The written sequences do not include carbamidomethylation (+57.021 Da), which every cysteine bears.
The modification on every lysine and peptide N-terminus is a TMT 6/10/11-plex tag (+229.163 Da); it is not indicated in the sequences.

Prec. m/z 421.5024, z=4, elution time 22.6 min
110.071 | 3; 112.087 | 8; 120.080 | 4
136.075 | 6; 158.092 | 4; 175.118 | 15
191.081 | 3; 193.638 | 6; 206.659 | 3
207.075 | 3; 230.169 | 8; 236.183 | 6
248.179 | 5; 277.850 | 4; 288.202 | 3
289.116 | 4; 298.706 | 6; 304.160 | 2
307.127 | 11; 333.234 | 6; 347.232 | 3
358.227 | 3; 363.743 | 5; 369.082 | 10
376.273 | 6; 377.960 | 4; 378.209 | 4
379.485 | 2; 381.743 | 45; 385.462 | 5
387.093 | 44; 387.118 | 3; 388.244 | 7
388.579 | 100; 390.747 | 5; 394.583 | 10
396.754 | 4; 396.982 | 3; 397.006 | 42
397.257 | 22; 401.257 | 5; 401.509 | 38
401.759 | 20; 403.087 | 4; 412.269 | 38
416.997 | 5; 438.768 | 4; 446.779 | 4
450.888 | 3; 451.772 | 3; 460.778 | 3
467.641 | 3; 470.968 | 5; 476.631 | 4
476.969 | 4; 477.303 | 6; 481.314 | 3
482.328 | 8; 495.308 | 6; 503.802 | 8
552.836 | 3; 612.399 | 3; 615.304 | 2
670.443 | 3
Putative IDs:
1) RIPPS[+79.9663]PPPKR, 99%
Modifications: phosphorylation on S5 | Elemental formula: C68[13C]8H130N19[15N]2O19P | Precursor mass error: +0.4 ppm | Bonds covered: 6 of 9 | Stretches of unproven order: I2-P3, P7-K9
Fragment assignments: 175.118 is y1+ | 363.743 is y4++ | 412.269 is y5++ | 193.638 is b1++ | 298.706 is b3++ | 347.232 is b4++ | 158.092 is y1-NH3+ | 612.399 is y3-NH3+ | 446.779 is y6-H3PO4++ | 495.308 is y7-H3PO4++ | 482.328 is b2-NH3+ | 381.743 is b5-H3PO4++ | 397.006 is p-H3PO4++++ | 416.997 is p-H2O++++ | 112.087 is imm. R-NH3 | 230.169 is whole tag | 397.257 is p-H3PO4++++ isotope

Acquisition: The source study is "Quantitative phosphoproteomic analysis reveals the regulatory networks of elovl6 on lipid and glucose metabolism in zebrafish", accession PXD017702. The sample originates from Danio rerio. Proteolysis was carried out with trypsin. Setup: Q Exactive Plus, HCD.